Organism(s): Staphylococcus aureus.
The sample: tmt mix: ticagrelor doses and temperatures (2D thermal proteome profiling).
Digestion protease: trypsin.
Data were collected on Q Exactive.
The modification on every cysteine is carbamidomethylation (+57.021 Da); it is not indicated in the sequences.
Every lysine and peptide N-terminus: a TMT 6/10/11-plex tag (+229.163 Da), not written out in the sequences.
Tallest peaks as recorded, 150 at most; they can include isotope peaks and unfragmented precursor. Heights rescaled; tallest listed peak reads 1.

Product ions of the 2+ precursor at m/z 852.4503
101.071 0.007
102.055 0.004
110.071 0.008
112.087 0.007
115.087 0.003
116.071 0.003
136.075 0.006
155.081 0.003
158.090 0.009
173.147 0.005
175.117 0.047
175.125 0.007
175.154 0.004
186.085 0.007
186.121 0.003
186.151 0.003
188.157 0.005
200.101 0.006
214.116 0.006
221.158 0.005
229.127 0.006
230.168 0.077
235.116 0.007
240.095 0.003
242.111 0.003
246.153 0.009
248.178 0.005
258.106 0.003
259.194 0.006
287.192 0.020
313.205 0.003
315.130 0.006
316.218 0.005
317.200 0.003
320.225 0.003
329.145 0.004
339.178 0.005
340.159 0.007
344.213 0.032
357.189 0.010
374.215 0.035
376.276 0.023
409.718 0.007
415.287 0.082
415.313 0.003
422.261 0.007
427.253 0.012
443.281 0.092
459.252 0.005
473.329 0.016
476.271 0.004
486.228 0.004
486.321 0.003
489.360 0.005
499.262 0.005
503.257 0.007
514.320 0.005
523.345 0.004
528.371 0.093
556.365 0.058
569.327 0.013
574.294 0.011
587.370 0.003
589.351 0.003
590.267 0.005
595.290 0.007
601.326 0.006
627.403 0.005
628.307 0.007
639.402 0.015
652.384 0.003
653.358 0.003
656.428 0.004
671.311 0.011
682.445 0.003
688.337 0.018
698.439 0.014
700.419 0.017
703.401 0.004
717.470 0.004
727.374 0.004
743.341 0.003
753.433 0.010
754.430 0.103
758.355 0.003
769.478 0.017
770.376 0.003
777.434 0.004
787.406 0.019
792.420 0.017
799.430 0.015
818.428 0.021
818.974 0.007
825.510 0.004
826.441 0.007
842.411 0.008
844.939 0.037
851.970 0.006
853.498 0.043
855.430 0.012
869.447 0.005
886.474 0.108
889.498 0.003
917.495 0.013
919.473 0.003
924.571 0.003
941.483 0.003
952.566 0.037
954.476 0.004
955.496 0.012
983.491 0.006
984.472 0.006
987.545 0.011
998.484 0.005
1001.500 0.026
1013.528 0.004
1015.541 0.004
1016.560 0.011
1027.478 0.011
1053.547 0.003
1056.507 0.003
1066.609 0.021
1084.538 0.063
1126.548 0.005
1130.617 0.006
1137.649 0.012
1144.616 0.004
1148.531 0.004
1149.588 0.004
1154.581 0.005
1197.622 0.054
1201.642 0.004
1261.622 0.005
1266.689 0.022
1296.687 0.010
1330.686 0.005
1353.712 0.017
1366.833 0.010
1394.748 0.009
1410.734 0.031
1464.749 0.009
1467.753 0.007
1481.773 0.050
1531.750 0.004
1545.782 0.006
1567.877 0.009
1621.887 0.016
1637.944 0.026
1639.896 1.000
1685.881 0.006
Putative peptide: GGVIM[Oxidation]DVVNAEQAR
Estimated confidence: 0.99
Mods: oxidation on M5 | Chemical formula: C68[13C]4H123N20[15N]O24S | Calculated mass: 1702.8875 Da | Precursor error: -0.9 ppm | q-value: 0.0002 | Protein match: Pyridoxal 5'-phosphate synthase subunit PdxS (pdxS, P60797) | Position in protein: 20-33 | Taxon: Staphylococcus aureus | Precursor neutral mass: 1702.886 Da | Residues the ladder does not order: none
Assigned peaks:
m/z 175.117: y(1)
m/z 246.153: y(2)
m/z 374.215: y(3)
m/z 503.257: y(4)
m/z 574.294: y(5)
m/z 688.337: y(6)
m/z 787.406: y(7)
m/z 886.474: y(8)
m/z 1001.500: y(9)
m/z 1148.531: y(10)
m/z 1261.622: y(11)
m/z 287.192: b(1)
m/z 344.213: b(2)
m/z 443.281: b(3)
m/z 556.365: b(4)
m/z 703.401: b(5)
m/z 818.428: b(6)
m/z 917.495: b(7)
m/z 1016.560: b(8)
m/z 1130.617: b(9)
m/z 1201.642: b(10)
m/z 1330.686: b(11)
m/z 158.090: y(1)-NH3
m/z 229.127: y(2)-NH3
m/z 357.189: y(3)-NH3
m/z 486.228: y(4)-NH3
m/z 671.311: y(6)-NH3
m/z 770.376: y(7)-NH3
m/z 869.447: y(8)-NH3
m/z 983.491: y(9)-H2O
m/z 984.472: y(9)-NH3
m/z 1084.538: y(10)-CH4SO
m/z 1197.622: y(11)-CH4SO
m/z 1296.687: y(12)-CH4SO
m/z 1353.712: y(13)-CH4SO
m/z 639.402: b(5)-CH4SO
m/z 754.430: b(6)-CH4SO
m/z 853.498: b(7)-CH4SO
m/z 952.566: b(8)-CH4SO
m/z 1066.609: b(9)-CH4SO
m/z 1137.649: b(10)-CH4SO
m/z 1266.689: b(11)-CH4SO
m/z 1394.748: b(12)-CH4SO
m/z 259.194: a(1)
m/z 316.218: a(2)
m/z 415.287: a(3)
m/z 528.371: a(4)
m/z 889.498: a(7)
m/z 315.130: internal NAE
m/z 329.145: internal AEQ
m/z 101.071: immonium Q
m/z 102.055: immonium E
m/z 112.087: immonium R-NH3